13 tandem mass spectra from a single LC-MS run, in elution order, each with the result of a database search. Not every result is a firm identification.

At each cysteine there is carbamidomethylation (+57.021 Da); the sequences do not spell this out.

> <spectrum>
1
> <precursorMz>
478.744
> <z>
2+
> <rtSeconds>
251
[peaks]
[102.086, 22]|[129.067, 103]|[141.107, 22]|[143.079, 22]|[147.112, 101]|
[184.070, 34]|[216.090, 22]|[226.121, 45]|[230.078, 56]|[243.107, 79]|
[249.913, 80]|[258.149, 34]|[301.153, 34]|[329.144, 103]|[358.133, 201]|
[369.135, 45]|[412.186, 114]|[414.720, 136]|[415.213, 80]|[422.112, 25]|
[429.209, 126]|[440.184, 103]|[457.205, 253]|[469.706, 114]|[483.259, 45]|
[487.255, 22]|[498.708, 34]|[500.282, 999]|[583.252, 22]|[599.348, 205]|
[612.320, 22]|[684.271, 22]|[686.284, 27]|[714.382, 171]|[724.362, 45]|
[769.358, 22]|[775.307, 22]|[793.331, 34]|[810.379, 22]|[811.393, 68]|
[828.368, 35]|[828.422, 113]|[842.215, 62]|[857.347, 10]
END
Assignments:
y1 147.112
y4 500.282
y5 599.348
y6 714.382
y7 828.422
y7^2 414.720
b2 129.067
b3 243.107
b4 358.133
b5 457.205
b8 810.379
y2-17 258.149
y4-17 483.259
y7-17 811.393
b5-17 440.184
a5 429.209
internal PQ 226.121
internal ND 230.078
internal NDV 329.144
Candidate peptides:
- GANDVPQQK (0.99)
Chemical formula: C39H65N13O15
Cleavages seen: 5 of 8
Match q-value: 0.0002

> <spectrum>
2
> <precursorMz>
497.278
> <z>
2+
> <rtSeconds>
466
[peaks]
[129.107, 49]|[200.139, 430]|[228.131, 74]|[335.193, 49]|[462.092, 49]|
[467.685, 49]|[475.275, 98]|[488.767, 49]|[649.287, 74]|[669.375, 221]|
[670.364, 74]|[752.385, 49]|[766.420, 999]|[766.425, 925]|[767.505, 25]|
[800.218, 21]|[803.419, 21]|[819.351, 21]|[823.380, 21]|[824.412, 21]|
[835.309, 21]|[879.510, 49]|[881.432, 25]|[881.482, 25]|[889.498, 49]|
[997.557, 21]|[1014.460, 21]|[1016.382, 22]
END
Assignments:
y6 669.375
y6^2 335.193
y7 766.420
y8 879.510
b2 228.131
a2 200.139
precursor-17^2 488.767
Candidate peptides:
- NLPPQATPR (0.90)
Chemical formula: C43H72N14O13
Cleavages seen: 3 of 8
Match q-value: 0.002

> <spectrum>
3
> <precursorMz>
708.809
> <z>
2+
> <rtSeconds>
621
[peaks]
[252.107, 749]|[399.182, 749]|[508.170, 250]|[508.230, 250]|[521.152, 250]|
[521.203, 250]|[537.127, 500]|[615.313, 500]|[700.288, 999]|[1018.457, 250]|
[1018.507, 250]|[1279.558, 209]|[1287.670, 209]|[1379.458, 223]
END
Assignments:
y7 1018.457
y9 1279.558
b2 252.107
b3 399.182
precursor-17^2 700.288
Candidate peptides:
- HNFQTCYYQR (0.90)
Chemical formula: C62H85N19O18S
Cleavages seen: 3 of 9
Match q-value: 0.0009

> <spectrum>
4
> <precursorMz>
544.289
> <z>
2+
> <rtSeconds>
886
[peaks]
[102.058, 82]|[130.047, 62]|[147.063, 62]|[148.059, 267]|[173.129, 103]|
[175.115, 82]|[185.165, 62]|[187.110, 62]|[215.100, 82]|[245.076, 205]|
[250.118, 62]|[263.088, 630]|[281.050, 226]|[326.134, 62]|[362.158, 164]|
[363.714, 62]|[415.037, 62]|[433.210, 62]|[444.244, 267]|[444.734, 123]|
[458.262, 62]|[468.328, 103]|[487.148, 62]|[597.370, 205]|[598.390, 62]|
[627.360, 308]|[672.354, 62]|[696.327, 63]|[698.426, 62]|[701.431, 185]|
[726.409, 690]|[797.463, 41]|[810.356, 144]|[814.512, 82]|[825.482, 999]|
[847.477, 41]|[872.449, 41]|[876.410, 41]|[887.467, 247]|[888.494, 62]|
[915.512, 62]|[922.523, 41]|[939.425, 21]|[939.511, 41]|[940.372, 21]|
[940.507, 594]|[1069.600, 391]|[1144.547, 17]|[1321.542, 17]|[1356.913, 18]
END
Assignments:
y1 148.059
y2 263.088
y3 362.158
b4 468.328
b5 597.370
b6 726.409
b6^2 363.714
b7 825.482
b8 940.507
y2-18 245.076
internal VD 215.100
Candidate peptides:
- RVVLEEVDE (0.90)
Chemical formula: C46H78N12O18
Cleavages seen: 5 of 8
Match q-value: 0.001

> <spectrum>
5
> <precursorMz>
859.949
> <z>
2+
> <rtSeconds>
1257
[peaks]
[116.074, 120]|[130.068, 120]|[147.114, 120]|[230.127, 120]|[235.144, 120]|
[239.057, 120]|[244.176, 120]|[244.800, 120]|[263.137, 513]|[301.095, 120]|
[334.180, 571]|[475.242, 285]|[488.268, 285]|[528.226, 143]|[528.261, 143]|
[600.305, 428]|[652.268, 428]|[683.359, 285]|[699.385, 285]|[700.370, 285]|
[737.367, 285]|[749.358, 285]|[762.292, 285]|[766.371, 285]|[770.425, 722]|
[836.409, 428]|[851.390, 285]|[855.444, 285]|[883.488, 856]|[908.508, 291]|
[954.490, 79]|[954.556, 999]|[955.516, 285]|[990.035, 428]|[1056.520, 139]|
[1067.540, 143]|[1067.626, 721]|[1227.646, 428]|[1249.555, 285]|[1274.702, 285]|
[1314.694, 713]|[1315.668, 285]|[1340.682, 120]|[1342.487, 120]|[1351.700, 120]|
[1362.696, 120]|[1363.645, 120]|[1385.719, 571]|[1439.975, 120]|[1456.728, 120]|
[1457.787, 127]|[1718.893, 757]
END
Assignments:
y1 147.114
y5 600.305
y6 699.385
y7 770.425
y8 883.488
y9 954.556
y10 1067.626
y11 1227.646
y12 1314.694
y13 1385.719
b2 263.137
b3 334.180
b6 652.268
b8 836.409
a2 235.144
precursor 1718.893
Candidate peptides:
- VYAASCIAIAVQNNPK (0.99)
Chemical formula: C75H123N21O23S
Cleavages seen: 11 of 15
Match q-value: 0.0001

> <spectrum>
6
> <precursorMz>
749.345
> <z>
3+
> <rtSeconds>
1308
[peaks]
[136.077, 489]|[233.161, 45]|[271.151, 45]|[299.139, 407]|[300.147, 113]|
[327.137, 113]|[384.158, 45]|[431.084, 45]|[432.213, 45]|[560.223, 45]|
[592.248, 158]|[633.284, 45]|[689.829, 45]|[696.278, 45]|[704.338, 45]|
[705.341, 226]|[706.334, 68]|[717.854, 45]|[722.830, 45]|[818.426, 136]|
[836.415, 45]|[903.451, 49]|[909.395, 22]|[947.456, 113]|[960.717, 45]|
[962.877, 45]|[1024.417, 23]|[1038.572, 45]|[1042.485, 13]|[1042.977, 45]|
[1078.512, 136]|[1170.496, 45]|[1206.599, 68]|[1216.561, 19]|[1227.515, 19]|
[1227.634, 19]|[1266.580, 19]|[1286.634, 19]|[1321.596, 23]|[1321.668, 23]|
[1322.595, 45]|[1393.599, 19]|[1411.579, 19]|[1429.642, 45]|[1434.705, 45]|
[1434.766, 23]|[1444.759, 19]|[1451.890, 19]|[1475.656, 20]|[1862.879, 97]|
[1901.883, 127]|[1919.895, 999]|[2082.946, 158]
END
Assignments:
y3 432.213
y4 592.248
y5 705.341
y6 818.426
y7 947.456
y8 1078.512
y9 1206.599
y11 1434.705
y11^2 717.854
y15 1862.879
y16 1919.895
y17 2082.946
b2 327.137
b3 384.158
y16-18 1901.883
b12-17 1411.579
a2 299.139
Y immonium 136.077
Candidate peptides:
- YYGGNEQIDKMEILCQER (0.99)
Chemical formula: C95H148N26O33S2
Cleavages seen: 11 of 17
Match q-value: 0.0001

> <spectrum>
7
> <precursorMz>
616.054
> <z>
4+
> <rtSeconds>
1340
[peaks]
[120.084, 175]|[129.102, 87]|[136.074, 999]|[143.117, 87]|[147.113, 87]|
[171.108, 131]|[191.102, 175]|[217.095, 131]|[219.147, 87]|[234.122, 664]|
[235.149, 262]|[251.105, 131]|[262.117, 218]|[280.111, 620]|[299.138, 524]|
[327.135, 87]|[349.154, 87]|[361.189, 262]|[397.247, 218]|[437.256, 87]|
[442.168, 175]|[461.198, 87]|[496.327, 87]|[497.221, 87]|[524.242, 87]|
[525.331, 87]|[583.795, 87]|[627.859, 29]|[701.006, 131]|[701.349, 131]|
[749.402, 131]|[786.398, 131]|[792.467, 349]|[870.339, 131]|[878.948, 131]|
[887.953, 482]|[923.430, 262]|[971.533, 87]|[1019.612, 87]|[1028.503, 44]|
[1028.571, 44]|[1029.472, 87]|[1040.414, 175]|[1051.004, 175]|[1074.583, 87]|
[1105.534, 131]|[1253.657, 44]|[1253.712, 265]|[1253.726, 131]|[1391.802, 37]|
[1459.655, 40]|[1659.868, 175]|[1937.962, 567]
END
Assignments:
y1 147.113
y4 496.327
y7 792.467
y9 1019.612
y11 1253.712
y14 1659.868
y15^2 887.953
y16 1937.962
y17^2 1051.004
y17^3 701.006
b2 262.117
b3 361.189
b4 524.242
y1-18 129.102
y15-18^2 878.948
a2 234.122
internal YY-28 299.138
internal YY 327.135
Y immonium 136.074
Candidate peptides:
- NFVYYDYNEPHNLPAQVLHK (0.99)
Chemical formula: C115H161N29O32
Cleavages seen: 10 of 19
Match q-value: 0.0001

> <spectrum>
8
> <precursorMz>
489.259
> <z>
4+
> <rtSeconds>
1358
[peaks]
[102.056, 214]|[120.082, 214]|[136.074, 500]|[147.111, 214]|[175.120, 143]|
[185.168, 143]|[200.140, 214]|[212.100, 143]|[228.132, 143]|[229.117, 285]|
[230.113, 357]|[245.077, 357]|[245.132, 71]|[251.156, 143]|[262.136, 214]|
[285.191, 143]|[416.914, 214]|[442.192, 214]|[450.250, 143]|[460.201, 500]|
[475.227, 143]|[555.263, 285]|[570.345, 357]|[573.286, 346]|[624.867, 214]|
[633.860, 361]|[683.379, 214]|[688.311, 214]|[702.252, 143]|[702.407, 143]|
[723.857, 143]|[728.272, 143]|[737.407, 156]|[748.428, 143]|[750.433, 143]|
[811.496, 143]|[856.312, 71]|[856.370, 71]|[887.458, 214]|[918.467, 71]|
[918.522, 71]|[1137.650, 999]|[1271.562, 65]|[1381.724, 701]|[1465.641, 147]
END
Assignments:
y1 147.111
y2 262.136
y10 1137.650
y11^2 633.860
y12 1381.724
b2 230.113
b4 460.201
b5 573.286
b6 688.311
y16-17^2 918.467
b2-18 212.100
b4-18 442.192
b8-18 856.370
internal LD 229.117
internal DE 245.077
E immonium 102.056
Candidate peptides:
- TQETLDEGVEHILKVDK (0.90)
Chemical formula: C84H140N22O31
Cleavages seen: 7 of 16
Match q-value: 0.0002

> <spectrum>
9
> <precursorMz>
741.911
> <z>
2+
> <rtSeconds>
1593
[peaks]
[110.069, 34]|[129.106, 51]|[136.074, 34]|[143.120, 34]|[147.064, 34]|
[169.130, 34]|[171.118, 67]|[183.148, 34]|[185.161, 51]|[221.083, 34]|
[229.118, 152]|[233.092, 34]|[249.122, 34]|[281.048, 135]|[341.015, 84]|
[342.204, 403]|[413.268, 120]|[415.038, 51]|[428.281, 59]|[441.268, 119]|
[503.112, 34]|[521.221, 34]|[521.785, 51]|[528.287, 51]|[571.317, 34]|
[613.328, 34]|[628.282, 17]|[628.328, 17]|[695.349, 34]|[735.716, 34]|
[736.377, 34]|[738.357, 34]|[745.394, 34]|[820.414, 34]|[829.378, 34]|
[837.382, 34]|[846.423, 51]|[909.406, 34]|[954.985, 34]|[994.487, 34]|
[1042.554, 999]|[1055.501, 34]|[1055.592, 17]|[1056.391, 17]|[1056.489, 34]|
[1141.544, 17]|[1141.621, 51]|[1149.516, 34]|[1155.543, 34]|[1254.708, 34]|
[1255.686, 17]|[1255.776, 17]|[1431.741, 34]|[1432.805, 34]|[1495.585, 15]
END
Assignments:
y6 745.394
y7 846.423
y9 1042.554
y9^2 521.785
y10 1141.621
y10^2 571.317
y11 1254.708
b2 229.118
b3 342.204
b4 441.268
y5-17 613.328
Candidate peptides:
- VELVPVTDNLIDR (0.90)
Chemical formula: C65H111N17O22
Cleavages seen: 5 of 12
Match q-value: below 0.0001

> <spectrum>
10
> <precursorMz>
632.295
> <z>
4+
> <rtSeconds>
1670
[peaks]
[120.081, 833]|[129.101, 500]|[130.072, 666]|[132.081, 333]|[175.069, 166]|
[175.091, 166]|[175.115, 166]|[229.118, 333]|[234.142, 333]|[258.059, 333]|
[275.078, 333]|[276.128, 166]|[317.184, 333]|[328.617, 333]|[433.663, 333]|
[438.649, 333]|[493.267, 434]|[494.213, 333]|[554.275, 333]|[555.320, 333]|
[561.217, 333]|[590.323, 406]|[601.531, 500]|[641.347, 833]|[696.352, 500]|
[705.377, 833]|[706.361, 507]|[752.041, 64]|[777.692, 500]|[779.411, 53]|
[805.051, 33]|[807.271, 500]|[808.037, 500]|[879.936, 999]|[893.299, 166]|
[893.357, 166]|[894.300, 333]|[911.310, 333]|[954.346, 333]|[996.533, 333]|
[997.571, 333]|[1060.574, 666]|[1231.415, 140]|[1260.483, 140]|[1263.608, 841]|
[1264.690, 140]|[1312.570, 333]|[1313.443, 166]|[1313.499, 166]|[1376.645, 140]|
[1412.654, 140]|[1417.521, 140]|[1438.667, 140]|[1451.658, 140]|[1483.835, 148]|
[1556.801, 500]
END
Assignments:
y2 234.142
y5 493.267
y9 996.533
y10^2 555.320
y13^2 705.377
y14 1556.801
y16^2 879.936
b2 275.078
b12 1417.521
y13-18^2 696.352
b2-17 258.059
b7-17^2 433.663
F immonium 120.081
Candidate peptides:
- NCNEHLDSFEGNLDKFLATSSK (0.90)
Chemical formula: C107H164N30O39S
Cleavages seen: 8 of 21
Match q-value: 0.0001

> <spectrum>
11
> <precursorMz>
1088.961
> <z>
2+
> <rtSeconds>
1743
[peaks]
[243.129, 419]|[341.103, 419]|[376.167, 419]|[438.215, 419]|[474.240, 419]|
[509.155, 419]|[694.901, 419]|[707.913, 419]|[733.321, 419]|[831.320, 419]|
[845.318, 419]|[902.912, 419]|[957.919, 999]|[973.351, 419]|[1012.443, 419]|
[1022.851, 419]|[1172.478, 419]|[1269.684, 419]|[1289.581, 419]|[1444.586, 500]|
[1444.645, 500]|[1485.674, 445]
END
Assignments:
y3 376.167
y6 733.321
b4 438.215
b13 1444.586
b17^2 957.919
y10-18 1172.478
Candidate peptides:
- HQTAYDAAEDNDIEDLLED (0.60)

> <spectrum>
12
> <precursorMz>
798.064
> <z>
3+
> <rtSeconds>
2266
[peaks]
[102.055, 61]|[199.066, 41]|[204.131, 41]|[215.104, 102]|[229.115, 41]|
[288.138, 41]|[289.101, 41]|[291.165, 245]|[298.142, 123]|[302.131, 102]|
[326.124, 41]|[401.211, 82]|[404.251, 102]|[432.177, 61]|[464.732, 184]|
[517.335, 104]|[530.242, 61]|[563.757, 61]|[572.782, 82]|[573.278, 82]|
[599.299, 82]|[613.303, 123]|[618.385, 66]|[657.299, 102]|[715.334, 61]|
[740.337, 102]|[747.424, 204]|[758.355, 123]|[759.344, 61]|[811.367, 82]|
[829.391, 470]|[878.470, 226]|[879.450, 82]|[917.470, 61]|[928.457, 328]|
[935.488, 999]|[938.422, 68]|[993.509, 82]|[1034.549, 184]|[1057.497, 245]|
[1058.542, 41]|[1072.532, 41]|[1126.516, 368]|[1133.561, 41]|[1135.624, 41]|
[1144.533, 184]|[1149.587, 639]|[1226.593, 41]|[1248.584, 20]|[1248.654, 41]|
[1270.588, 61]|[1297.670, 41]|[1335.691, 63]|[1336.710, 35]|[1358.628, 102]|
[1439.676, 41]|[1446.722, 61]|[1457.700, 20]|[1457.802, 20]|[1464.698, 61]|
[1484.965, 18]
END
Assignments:
y2 204.131
y3 291.165
y4 404.251
y5 517.335
y6 618.385
y7 747.424
y8 878.470
y9 935.488
y10 1034.549
y11 1149.587
y12 1248.654
y13 1335.691
b7 657.299
b8 758.355
b9 829.391
b10 928.457
b11 1057.497
b12 1144.533
b14 1358.628
b15 1457.700
y9-18 917.470
y14-18 1446.722
b8-18 740.337
b9-18 811.367
b12-18 1126.516
b15-18 1439.676
internal VD 215.104
internal VGM 288.138
E immonium 102.055
Candidate peptides:
- TPVGACATAVESVDVGMETILSGK (0.95)
Chemical formula: C100H170N26O37S2
Cleavages seen: 16 of 23
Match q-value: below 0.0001

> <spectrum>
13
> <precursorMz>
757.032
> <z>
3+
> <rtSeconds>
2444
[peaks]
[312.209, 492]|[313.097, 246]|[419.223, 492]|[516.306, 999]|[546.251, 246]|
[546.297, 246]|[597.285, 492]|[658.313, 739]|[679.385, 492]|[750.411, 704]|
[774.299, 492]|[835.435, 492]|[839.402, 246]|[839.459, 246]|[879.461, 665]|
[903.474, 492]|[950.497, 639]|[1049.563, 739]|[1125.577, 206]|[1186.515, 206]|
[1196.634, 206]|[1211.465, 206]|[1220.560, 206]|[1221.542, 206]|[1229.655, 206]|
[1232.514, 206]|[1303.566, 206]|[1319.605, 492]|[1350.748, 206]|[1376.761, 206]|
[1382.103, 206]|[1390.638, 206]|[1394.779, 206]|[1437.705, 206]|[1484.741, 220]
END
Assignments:
y4 516.306
y5 679.385
y6 750.411
y7 879.461
y8 950.497
y9 1049.563
y10 1196.634
b7 774.299
b12 1319.605
b13 1390.638
Candidate peptides:
- ANCADEITPTFVAEAYDLLR (0.90)
Chemical formula: C99H153N25O34S
Cleavages seen: 8 of 19
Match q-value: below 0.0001

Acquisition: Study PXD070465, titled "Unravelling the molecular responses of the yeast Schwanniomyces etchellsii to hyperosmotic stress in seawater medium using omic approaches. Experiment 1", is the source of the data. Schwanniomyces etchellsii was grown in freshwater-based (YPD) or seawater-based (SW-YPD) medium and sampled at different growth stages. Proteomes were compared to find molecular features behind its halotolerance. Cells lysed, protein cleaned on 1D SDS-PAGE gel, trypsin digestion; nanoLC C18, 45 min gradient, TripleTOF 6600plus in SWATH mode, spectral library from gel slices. Protease for the digest: trypsin. The instrument was TripleTOF 6600+.